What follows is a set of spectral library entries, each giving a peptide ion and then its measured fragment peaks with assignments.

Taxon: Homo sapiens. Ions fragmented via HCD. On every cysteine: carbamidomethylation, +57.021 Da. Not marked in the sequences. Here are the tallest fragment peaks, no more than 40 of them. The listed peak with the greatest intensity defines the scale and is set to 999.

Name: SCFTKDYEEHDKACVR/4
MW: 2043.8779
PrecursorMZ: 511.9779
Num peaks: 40
110.071 460 imm. H
120.081 889 imm. F
129.102 999
131.081 213
133.043 130 imm. C(cam)
136.076 344 imm. Y
156.076 92
175.119 171 y1+
176.107 209
196.006 106
213.033 285
220.075 196 a2+
221.128 220 int(FT-CO)
230.149 114 int(TK)
248.070 374 b2+
249.123 91 int(FT)
280.112 175
317.177 87 y5++
434.218 192 y3+
443.220 301 y7++
498.736 136 y8-H2O++
505.254 308 y4+
507.743 184 y8++
517.239 191 y12+++
550.923 167 y13+++
551.256 201 y13+++ iso1
563.258 87 y9-H2O++
572.261 117 y9++
594.278 120
599.946 360 y14+++
633.349 285 y5+
653.286 147 y15+++
653.629 105
653.796 347 y10++
711.309 557 y11++
748.372 326 y6+
775.356 352 y12++
825.878 172 y13++
826.384 190 y13++ iso1
885.431 99 y7+
P(correct): 99%

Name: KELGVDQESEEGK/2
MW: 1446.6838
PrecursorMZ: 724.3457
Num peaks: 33
110.817 123
110.824 55
113.346 50
129.102 999 y1-H2O+
141.102 49
147.113 74 y1+
161.516 61
204.134 332 y2+
222.124 91
240.134 335 b2-H2O+
244.093 85 int(DQ)
255.019 85
258.144 113 b2+
284.008 117
315.165 173 y3-H2O+
317.021 104
333.173 128 y3+
353.216 158 b3-H2O+
371.228 139 b3+
462.216 118 y4+
509.984 131
527.315 95 b5+
549.249 352 y5+
642.339 159 b6+
678.287 107 y6+
715.336 187 precursor-H2O++
789.329 139 y7-NH3+
921.377 172 y8+
922.384 176 y8+ iso1
1077.459 350 y10+
1190.554 580 y11+
1191.540 156
1226.334 108
P(correct): 98%